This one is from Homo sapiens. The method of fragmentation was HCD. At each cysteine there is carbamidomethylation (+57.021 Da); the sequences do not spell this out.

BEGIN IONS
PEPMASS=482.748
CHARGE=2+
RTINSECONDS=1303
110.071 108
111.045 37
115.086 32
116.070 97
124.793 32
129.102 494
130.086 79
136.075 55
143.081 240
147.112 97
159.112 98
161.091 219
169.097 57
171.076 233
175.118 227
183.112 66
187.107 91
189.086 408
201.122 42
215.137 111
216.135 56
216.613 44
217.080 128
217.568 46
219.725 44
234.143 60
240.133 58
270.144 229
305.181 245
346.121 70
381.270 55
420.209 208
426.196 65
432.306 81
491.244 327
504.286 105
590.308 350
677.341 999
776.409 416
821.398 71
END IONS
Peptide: STVSVADASK
Reliability: very strong, 99%
Runners-up: none
Modifications: none
Elemental formula: C39H69N11O17
Calculated monoisotopic mass: 963.4873 Da
Share of listed intensity explained: 74%
Cleavages seen: 8 of 9
Organism: Homo sapiens
Labelled peaks:
147.112,y1 +K
234.143,y2 +S
305.181,y3 +A
420.209,y4 +D
491.244,y5 +A
590.308,y6 +V
677.341,y7 +S
776.409,y8 +V
189.086,b2 +ST
129.102,y1-H2O
130.086,y1-NH3
216.135,y2-H2O
171.076,b2-H2O
270.144,b3-H2O
161.091,a2
159.112,int(VS-CO)
169.097,int(VS-H2O)
183.112,int(TV-H2O)
187.107,int(VS)
201.122,int(TV)